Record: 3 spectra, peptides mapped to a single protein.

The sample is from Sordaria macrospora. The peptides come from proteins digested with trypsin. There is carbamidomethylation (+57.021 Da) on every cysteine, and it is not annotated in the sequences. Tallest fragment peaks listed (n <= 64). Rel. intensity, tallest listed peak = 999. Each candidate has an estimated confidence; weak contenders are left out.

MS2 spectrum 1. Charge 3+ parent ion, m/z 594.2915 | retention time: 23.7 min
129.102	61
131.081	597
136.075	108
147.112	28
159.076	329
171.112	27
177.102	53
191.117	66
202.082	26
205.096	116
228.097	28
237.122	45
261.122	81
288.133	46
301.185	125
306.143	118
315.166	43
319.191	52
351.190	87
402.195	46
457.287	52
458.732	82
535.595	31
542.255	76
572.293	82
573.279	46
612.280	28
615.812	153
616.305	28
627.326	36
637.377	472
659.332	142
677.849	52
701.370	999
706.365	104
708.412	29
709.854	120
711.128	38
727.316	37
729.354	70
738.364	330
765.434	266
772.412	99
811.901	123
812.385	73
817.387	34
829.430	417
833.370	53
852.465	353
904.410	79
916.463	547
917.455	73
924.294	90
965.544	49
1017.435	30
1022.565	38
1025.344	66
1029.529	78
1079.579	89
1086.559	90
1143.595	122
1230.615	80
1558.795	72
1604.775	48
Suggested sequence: SAFGTSSGGLSGAPM(+15.99)RPGK [0.99]
Explained peaks: 701.370 -> y6; 131.081 -> a2; 916.463 -> y9; 637.377 -> y6-CH4SO; 829.430 -> y8; 852.465 -> y9-CH4SO; 738.364 -> y16++; 159.076 -> b2; 765.434 -> y8-CH4SO; 615.812 -> y13++; 659.332 -> y14++; 301.185 -> y3; 811.901 -> y17++; 1143.595 -> y12; 709.854 -> y15++; 306.143 -> b3; 205.096 -> internal FG; 706.365 -> y16-CH4SO++; 772.412 -> y7; 1086.559 -> y11; 351.190 -> y6++; 458.732 -> y9++; 572.293 -> y12++; 1230.615 -> y13; 1558.795 -> y17-CH4SO; 729.354 -> y16-H2O++; 129.102 -> y1-H2O; 177.102 -> internal FG-CO; 319.191 -> y6-CH4SO++; 457.287 -> y4; 965.544 -> y10-CH4SO; 1604.775 -> y17-H2O; 288.133 -> b3-H2O; 315.166 -> internal SGGL; 1022.565 -> y11-CH4SO; 627.326 -> y14-CH4SO++; 708.412 -> y7-CH4SO; 147.112 -> y1; 171.112 -> internal GL; 202.082 -> internal SGG

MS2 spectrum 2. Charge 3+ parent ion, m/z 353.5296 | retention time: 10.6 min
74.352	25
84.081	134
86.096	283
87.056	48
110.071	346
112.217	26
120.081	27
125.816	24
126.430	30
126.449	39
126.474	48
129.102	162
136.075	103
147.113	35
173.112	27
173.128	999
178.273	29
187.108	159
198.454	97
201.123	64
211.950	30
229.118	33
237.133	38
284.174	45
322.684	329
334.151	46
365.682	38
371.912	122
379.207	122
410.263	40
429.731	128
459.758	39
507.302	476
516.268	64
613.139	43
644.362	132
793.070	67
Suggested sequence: SLDVHGFRK [0.99]
Explained peaks: 173.128 -> a2; 507.302 -> y4; 110.071 -> imm. H; 322.684 -> y5++; 86.096 -> imm. L/I; 129.102 -> y1-H2O; 84.081 -> imm. K-NH3; 644.362 -> y5; 429.731 -> y7++; 201.123 -> b2; 237.133 -> internal VH; 147.113 -> y1; 229.118 -> internal LD; 120.081 -> imm. F

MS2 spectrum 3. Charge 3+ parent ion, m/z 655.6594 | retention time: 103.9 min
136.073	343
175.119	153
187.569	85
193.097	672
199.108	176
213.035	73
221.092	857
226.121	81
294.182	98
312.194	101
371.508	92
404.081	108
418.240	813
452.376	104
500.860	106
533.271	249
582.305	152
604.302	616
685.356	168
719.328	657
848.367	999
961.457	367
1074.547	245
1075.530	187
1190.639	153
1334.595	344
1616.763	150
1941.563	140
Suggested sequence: GYVPTLMELLEDADGSVR [0.99]
Explained peaks: 848.367 -> y8; 221.092 -> b2; 418.240 -> y4; 193.097 -> a2; 719.328 -> y7; 604.302 -> y6; 961.457 -> y9; 136.073 -> imm. Y; 533.271 -> y5; 1074.547 -> y10; 199.108 -> internal PT; 685.356 -> internal PTLMEL; 175.119 -> y1; 312.194 -> internal PTL; 294.182 -> internal PTL-H2O

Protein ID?
TOG domain-containing protein (SMACR_00859, A0A8S9A486).

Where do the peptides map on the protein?
GYVPTLMELLEDADGSVR (166-183), SAFGTSSGGLSGAPMRPGK (618-636), SLDVHGFRK (893-901).

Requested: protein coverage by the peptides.
46 of its 1135 residues (4%).